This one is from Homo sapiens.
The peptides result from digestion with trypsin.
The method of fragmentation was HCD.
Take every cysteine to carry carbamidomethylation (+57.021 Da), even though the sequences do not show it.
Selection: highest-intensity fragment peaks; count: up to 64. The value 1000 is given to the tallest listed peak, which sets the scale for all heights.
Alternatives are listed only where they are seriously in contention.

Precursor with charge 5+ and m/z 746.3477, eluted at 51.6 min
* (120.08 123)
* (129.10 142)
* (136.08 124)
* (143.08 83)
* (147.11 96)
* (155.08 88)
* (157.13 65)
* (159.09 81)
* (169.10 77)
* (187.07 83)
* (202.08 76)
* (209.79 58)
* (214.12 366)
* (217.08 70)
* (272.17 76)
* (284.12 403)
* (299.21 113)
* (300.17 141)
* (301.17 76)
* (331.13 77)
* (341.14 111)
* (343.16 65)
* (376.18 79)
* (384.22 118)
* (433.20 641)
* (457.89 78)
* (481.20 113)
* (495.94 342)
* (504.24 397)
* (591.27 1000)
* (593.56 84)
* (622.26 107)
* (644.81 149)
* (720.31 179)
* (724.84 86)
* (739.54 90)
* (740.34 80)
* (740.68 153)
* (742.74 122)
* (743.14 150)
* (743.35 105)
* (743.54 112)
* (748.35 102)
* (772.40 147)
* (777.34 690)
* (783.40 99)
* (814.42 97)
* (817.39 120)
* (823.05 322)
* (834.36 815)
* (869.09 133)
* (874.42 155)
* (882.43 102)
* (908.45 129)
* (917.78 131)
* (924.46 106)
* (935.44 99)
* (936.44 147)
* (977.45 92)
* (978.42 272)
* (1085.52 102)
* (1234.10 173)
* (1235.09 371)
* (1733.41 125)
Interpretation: LWTIHELLQDSKPDKDMEASEPGEGSGGESAGGGDK [90%]
Modifications: none
Molecular formula: C156H243N43O61S
Precursor mass error: +1.8 ppm
Share of listed intensity explained: 60%
Taxon: Homo sapiens
Neutral mass: 3726.702 Da
Order taken from the database: L1-W2, T3-E21, P22-G23, G33-D35
Ions assigned: 147.11 -> y1+ | 376.18 -> y4+ | 433.20 -> y5+ | 504.24 -> y6+ | 591.27 -> y7+ | 720.31 -> y8+ | 777.34 -> y9+ | 834.36 -> y10+ | 978.42 -> y12+ | 300.17 -> b2+ | 1234.10 -> b21++ | 823.05 -> b21+++ | 874.42 -> b23+++ | 936.44 -> b25+++ | 129.10 -> y1-H2O+ | 481.20 -> y12-NH3++ | 622.26 -> y15-H2O++ | 772.40 -> b13-H2O++ | 272.17 -> a2+ | 742.74 -> precursor-H2O^5 | 155.08 -> PG internal | 187.07 -> GE internal | 202.08 -> GSG internal | 217.08 -> SE internal | 284.12 -> EPG internal | 331.13 -> QDS internal | 341.14 -> PGEG internal | 159.09 -> imm. W